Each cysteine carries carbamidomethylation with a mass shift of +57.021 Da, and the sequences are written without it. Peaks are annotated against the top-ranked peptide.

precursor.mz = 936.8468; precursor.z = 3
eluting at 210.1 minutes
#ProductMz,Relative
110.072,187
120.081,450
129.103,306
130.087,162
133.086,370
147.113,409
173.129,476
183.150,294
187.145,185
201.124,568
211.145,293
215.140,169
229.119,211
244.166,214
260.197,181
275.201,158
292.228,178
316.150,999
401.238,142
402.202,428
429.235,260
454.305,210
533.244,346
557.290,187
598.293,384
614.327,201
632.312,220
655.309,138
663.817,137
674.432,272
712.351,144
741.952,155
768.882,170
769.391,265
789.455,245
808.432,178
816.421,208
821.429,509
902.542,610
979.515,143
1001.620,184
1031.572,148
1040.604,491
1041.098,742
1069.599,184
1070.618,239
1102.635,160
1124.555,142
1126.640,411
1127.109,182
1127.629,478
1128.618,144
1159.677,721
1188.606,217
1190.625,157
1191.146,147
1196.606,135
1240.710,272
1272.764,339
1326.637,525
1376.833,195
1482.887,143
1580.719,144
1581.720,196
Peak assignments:
ion	m/z
y1	147.113
y2	260.197
y3 2+	187.145
y6	674.432
y7	789.455
y8	902.542
y9	1001.620
y10	1102.635
y11	1159.677
y12	1272.764
y14	1482.887
y14 2+	741.952
y19 2+	1040.604
y21 2+	1126.640
b2	201.124
b3	316.150
b4	429.235
b5	557.290
b12	1326.637
b12 2+	663.817
b13 2+	712.351
b14 2+	768.882
y1-H2O	129.103
y1-NH3	130.087
y19-H2O 2+	1031.572
b12-NH3 2+	655.309
b15-H2O 2+	816.421
a2	173.129
a4	401.238
internal-PL-CO	183.150
internal-PL	211.145
internal-LD	229.119
internal-PRESQ	598.293
y19 2+ iso1	1041.098
Ranked matches:
* SLDLQGDPRESQPLLGTVIDGMLLLK (near certain)
Modified residues: none
Calculated monoisotopic mass: 2807.5103 Da
Matched intensity: 61%
Backbone bonds with an ion: 17 of 25
Protein: Liver carboxylesterase 1 (CES1, P23141)
Location: 305-330
Species: Homo sapiens

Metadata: This one is from Homo sapiens. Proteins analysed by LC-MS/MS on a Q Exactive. Sample conditions: method: Q Exactive, LC-MS/MS. Fragmented using HCD.